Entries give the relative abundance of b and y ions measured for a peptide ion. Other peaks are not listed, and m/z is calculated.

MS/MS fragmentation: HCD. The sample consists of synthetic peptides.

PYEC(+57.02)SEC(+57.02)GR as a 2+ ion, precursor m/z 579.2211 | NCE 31
175.12 40 y1
232.14 40 y2
261.12 390 b2
384.64 30 y6²⁺
390.17 180 b3
392.17 110 y3
521.21 50 y4
530.69 50 y8²⁺
550.20 50 b4
608.25 210 y5
768.28 549 y6
897.32 999 y7
1060.38 679 y8

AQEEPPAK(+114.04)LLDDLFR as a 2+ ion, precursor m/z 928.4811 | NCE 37
175.12 160 y1
200.10 460 b2
322.19 70 y2
329.15 250 b3
435.27 380 y3
550.30 350 y4
567.32 30 y8²⁺
602.84 30 y9²⁺
651.36 330 y10²⁺
665.33 160 y5
699.89 999 y11²⁺
723.33 20 b7
778.41 240 y6
891.49 350 y7
1078.55 20 b9
1133.63 210 y8
1204.67 190 y9
1301.72 490 y10
1398.77 789 y11
1527.82 30 y12
1656.86 50 y13

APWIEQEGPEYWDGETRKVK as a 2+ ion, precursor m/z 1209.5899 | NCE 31
147.11 20 y1
169.10 160 b2
355.18 679 b3
374.28 50 y3
468.26 250 b4
530.38 40 y4
597.30 300 b5
631.42 240 y5
725.36 160 b6
760.47 20 y6
782.89 60 y13²⁺
817.49 999 y7
854.40 280 b7
911.43 200 b8
932.52 190 y8
975.96 120 y16²⁺
1032.51 310 y17²⁺
1087.00 140 b18²⁺
1118.60 190 y9
1125.54 190 y18²⁺
1136.54 220 b19²⁺
1137.52 50 b10
1174.07 270 y19²⁺
1281.66 150 y10
1300.58 50 b11
1507.75 270 y12
1564.78 519 y13
1601.69 80 b13
1693.82 150 y14
1821.88 70 y15
1950.92 80 y16

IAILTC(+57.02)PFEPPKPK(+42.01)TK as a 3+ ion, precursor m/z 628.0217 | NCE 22
185.13 290 b2
298.21 250 b3
411.30 70 b4
419.26 60 y7²⁺
512.34 30 b5
515.32 20 y4
605.85 220 y10²⁺
685.86 330 y11²⁺
736.38 939 y12²⁺
792.93 999 y13²⁺
837.52 70 y7
849.47 869 y14²⁺
884.99 320 y15²⁺
1210.68 30 y10

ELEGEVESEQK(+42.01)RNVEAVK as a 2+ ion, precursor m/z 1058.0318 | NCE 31
147.11 789 y1
243.13 420 b2
246.18 819 y2
317.22 879 y3
372.18 330 b3
429.20 210 b4
446.26 430 y4
558.24 290 b5
657.31 320 b6
815.47 290 y7
872.45 879 y15²⁺
936.97 819 y16²⁺
1113.64 370 y9
1329.71 999 y11
1458.75 659 y12

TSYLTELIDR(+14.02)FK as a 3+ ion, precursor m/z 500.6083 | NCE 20
189.09 180 b2
352.15 20 b3
464.30 10 y3
467.77 20 y7²⁺
518.30 100 y8²⁺
574.84 220 y9²⁺
579.32 20 y4
656.37 999 y10²⁺
699.89 300 y11²⁺

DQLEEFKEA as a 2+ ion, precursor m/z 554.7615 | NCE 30
244.09 999 b2
312.16 60 y5²⁺
347.19 210 y3
357.18 140 b3
433.22 30 y7²⁺
486.22 30 b4
494.26 150 y4
623.30 190 y5
752.35 300 y6
865.43 370 y7

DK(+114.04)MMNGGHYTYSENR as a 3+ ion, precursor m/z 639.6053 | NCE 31
175.12 80 y1
289.16 180 y2
358.17 170 b2
489.21 120 b3
493.20 90 b8²⁺
505.24 190 y4
535.24 150 y8²⁺
563.75 50 y9²⁺
592.26 170 y10²⁺
649.28 360 y11²⁺
668.30 280 y5
706.79 60 b11²⁺
714.80 639 y12²⁺
769.35 509 y6
780.32 999 y13²⁺
932.41 480 y7
1069.47 110 y8
1183.51 70 y10
1297.56 80 y11